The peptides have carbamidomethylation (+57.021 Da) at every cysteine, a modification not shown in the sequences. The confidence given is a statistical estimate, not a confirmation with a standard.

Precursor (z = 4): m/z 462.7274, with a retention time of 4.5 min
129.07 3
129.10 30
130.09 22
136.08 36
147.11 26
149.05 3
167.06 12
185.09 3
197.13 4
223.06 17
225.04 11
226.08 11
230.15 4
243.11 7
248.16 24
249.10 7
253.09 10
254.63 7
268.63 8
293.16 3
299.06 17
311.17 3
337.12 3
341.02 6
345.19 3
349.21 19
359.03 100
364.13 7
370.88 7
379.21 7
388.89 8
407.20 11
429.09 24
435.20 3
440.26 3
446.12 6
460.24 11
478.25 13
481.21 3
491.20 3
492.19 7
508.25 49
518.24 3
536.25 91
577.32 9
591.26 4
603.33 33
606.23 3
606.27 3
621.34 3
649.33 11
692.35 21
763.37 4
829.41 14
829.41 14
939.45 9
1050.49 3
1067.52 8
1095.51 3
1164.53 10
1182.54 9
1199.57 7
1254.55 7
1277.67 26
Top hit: YRSELNQQHDVETTK
ID confidence: 0.99
Modified residues: none; Monoisotopic mass: 1846.8810 Da; Mass error: -0.2 ppm; Backbone bonds with an ion: 11 of 14; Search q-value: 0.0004; Protein's organism: Plasmodium falciparum; Observed mass: 1846.880 Da
Marked peaks: y1-H2O 129.10, y1-NH3 130.09, immonium Y 136.08, y1 147.11, y2-H2O 230.15, int NQ 243.11, y2 248.16, int HD 253.09, b4^2+ 268.63, y3 349.21, a3 379.21, b3 407.20, y4-H2O 460.24, y4 478.25, int HDVE 481.21, a4 508.25, b4-H2O 518.24, b4 536.25, y5 577.32, a5 621.34, b5 649.33, y6 692.35, b6 763.37, y7 829.41, y8-H2O 939.45, y9-H2O 1067.52, y10-NH3 1182.54, y10 1199.57, b10-NH3 1254.55

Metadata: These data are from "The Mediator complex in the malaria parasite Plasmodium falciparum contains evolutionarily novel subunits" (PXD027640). Sample organism: Plasmodium falciparum 3D7. Sample details: strain: 3D7; genotype: PfMed31 HA-tagged; treatment: bait: PfMed31-HA. The peptides result from digestion with trypsin. Mass spectrometer used: Q Exactive.